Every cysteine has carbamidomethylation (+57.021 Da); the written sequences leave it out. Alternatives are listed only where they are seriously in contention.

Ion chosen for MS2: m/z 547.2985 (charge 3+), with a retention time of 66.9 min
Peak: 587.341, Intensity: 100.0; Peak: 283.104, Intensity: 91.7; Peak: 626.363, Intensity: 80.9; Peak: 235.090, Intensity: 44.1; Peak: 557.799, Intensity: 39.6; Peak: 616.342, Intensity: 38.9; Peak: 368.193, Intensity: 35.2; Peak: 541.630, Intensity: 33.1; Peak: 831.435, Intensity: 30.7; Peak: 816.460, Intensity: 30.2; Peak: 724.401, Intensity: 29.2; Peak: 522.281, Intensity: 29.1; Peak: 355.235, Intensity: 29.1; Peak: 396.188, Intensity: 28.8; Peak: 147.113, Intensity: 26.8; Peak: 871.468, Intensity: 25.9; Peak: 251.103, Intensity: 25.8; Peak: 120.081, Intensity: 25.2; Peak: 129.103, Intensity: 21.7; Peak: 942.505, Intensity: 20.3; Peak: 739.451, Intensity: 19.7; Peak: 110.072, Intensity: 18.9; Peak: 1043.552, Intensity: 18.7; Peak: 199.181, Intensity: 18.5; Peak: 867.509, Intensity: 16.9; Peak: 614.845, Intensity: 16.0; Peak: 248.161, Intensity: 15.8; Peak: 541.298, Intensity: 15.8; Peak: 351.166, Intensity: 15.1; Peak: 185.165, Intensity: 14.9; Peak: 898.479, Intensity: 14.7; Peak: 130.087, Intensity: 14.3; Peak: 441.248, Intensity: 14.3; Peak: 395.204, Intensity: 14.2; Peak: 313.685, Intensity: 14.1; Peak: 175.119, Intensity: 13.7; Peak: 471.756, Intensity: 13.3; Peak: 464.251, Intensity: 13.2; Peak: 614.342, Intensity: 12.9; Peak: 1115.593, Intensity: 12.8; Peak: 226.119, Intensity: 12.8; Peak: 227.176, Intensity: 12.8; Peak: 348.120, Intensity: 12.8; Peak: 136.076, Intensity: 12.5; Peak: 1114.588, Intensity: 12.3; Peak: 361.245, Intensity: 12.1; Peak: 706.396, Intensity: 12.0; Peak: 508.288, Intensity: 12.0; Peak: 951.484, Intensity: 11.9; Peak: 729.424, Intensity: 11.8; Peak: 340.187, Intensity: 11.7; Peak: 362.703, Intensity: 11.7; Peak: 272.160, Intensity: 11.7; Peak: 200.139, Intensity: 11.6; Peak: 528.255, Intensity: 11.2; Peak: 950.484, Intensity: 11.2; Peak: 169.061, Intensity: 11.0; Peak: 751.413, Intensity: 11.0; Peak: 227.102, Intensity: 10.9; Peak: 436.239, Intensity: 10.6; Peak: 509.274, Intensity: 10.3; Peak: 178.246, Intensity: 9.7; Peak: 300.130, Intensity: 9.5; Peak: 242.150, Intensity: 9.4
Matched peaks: 147.113 = y1, 248.161 = y2, 361.245 = y3, 587.341 = y5, 724.401 = y6, 362.703 = y6^2, 871.468 = y7, 436.239 = y7^2, 942.505 = y8, 471.756 = y8^2, 1043.552 = y9, 522.281 = y9^2, 1114.588 = y10, 557.799 = y10^2, 614.342 = y11^2, 300.130 = b3, 129.103 = y1-H2O, 130.087 = y1-NH3, 706.396 = y6-H2O, 169.061 = b2-NH3, 283.104 = b3-NH3, 395.204 = b4-H2O, 396.188 = b4-NH3, 508.288 = b5-H2O, 509.274 = b5-NH3, 751.413 = b8-H2O, 898.479 = b9-H2O, 541.298 = p-H2O^3, 199.181 = internal-LL-CO, 227.102 = internal-PE, 227.176 = internal-LL, 340.187 = internal-PEL, 110.072 = immonium H, 120.081 = immonium F, 614.845 = y11^2 M+1, 1115.593 = y10 M+1
Candidate peptides:
1) QGNLLATAFHPELTK (confident)
PTMs: none | Monoisotopic mass: 1638.8730 Da | Precursor error: +0.4 ppm | Intensity explained: 56% | Bond coverage: 11 of 14 | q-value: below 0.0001 | Protein's organism: Moorella thermoacetica | Precursor neutral mass: 1638.874 Da | Residues whose order the peaks leave open: Q1-N3, P11-E12

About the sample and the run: The sample originates from Moorella thermoacetica ATCC 39073. Enzyme: trypsin. Instrument: Orbitrap Fusion Lumos (fragmentation by HCD).